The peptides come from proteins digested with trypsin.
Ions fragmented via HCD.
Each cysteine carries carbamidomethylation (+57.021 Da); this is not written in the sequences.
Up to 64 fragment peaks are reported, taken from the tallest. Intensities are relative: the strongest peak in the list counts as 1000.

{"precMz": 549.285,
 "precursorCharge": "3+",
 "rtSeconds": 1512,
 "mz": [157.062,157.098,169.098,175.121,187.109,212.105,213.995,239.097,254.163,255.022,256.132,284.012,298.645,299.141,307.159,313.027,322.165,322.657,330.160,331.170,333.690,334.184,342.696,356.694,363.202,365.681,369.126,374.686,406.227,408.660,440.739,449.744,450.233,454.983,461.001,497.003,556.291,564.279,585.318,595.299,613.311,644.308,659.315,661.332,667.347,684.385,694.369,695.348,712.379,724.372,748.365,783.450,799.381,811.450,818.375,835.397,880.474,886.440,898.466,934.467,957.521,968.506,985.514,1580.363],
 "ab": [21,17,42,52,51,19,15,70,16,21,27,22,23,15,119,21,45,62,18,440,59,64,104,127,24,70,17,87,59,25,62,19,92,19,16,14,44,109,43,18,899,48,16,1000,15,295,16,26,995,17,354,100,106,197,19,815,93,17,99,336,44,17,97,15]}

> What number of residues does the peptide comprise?
A total of 16 residues.

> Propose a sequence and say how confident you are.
{"RPTSNGVVSSPNSTSR": "99%"}

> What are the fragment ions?
175.121 (y1), 363.202 (y3), 450.233 (y4), 564.279 (y5), 661.332 (y6), 331.170 (y6++), 748.365 (y7), 374.686 (y7++), 835.397 (y8), 934.467 (y9), 254.163 (b2), 556.291 (b5), 613.311 (b6), 307.159 (b6++), 712.379 (b7), 356.694 (b7++), 811.450 (b8), 406.227 (b8++), 449.744 (b9++), 985.514 (b10), 644.308 (y6-NH3), 322.165 (y6-H2O++), 322.657 (y6-NH3++), 365.681 (y7-H2O++), 818.375 (y8-NH3), 595.299 (b6-H2O), 298.645 (b6-NH3++), 694.369 (b7-H2O), 695.348 (b7-NH3), 880.474 (b9-H2O), 440.739 (b9-H2O++), 585.318 (a6), 684.385 (a7), 783.450 (a8), 957.521 (a10), 157.098 (int GV), 169.098 (int VS-H2O), 187.109 (int VS), 212.105 (int PN)

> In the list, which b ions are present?
b2, b5, b6, b7, b8, b9 and b10.

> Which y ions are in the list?
y1, y3, y4, y5, y6, y7, y8 and y9.

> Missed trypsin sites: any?
Count: 0.

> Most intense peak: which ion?
The ion y6 gives the peak at m/z 661.332; it corresponds to the last 6 residues (PNSTSR), charge 1+.